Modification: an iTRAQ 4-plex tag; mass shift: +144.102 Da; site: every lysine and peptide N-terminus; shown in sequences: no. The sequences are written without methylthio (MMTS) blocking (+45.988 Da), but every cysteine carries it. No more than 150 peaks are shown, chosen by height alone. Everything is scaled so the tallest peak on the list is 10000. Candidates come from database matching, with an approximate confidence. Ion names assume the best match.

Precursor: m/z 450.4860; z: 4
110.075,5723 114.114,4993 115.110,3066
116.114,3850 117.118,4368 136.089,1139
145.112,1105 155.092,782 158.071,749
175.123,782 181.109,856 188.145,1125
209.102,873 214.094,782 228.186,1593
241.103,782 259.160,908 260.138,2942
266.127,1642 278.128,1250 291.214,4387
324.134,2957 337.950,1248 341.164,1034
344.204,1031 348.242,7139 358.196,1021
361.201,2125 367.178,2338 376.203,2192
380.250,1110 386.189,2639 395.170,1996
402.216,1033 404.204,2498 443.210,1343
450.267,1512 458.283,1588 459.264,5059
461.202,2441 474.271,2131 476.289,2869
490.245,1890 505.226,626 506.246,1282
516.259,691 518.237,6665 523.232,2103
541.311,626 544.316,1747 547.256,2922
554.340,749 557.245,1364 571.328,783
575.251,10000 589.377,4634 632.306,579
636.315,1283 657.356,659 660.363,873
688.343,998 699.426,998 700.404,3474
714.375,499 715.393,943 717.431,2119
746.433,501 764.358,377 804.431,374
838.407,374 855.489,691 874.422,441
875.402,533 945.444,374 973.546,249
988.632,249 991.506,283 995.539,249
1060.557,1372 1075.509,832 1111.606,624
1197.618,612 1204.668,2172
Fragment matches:
575.251  b6
348.242  y2
518.237  b5
459.264  y3-17
114.114  reporter ion
589.377  y4
291.214  y1
117.118  reporter ion
116.114  reporter ion
700.404  y5-17
115.110  reporter ion
260.138  b1
547.256  a6
476.289  y3
461.202  b4
376.203  a3
717.431  y5
395.170  ADAH internal
266.127  HQ internal
458.283  y3-18
557.245  b6-18
688.343  b7
209.102  AH internal
181.109  AH-28 internal
1111.606  y9
945.444  b10
Ranking: {"DGSGGGLADAHQLQGK": "firm, 99%"}
Mods: only the fixed ones | Elemental formula: C69[13C]6H123N23[15N]2O26 | Precursor error: -3.6 ppm | Cleavages seen: 11 of 15 | From protein: Bifunctional purine biosynthesis protein PurH (purH, B5EL42) | Order taken from the database: G2-G4, A8-A10

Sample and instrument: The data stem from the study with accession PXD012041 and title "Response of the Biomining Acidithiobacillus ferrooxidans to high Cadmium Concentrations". In terms of species, the sample is from Acidithiobacillus ferrooxidans ATCC 53993. The sample: strain: ATCC 53993; material: cells; itraq mix: control (114), adapted to 100 mM CdSO4 (115), 60 min shock in 75 mM CdSO4 (116). Peptides were generated by digestion with trypsin. Spectra from TripleTOF 5600.